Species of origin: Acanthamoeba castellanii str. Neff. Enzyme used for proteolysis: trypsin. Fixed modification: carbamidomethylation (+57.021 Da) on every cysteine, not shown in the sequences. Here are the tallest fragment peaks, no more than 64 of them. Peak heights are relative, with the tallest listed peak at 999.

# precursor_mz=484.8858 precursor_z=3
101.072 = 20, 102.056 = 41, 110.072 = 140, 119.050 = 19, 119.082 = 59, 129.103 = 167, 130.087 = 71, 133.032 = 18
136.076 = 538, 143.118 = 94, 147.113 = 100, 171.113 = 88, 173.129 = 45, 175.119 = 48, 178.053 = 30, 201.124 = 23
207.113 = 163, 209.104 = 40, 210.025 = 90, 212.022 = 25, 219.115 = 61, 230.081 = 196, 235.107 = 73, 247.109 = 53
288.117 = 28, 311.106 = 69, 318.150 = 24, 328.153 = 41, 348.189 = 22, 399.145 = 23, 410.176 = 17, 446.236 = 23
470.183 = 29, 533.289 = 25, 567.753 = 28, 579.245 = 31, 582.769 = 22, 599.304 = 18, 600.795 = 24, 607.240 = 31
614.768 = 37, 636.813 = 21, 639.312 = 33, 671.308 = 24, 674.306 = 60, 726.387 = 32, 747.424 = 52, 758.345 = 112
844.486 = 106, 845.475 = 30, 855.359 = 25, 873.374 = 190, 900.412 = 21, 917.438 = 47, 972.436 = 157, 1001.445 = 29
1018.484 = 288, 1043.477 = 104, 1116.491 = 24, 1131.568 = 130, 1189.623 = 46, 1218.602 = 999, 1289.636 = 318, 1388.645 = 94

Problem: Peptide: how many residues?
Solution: A total of 13 residues.

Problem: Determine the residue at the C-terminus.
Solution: Lysine, written K.

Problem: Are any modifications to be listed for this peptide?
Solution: Yes; oxidation on M2.

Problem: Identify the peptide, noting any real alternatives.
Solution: YM[Oxidation]VAVDGSEHSNK (prob. 99%)

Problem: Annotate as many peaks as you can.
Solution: y1 +K (147.113) | y3 +SN (348.189) | y7 (758.345) | y8 +D (873.374) | y9 +V (972.436) | y10 +A (1043.477) | b2 +YM[Oxidation] (311.106) | b3 +V (410.176) | y1-18 (129.103) | y1-17 (130.087) | y8-18 (855.359) | b2-64 (247.109) | M[Oxidation]VA internal (318.150) | imm. E (102.056) | imm. H (110.072) | imm. Y (136.076)

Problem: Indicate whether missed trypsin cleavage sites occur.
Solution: No, none.

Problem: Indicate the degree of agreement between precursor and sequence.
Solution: Since the calculated m/z is 484.8856, the error works out to +0.3 ppm.

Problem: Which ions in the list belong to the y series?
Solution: y1, y3, y7, y8, y9 and y10.

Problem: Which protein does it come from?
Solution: Universal stress domain containing protein (ACA1_399900, L8GID1), residues 4 to 16.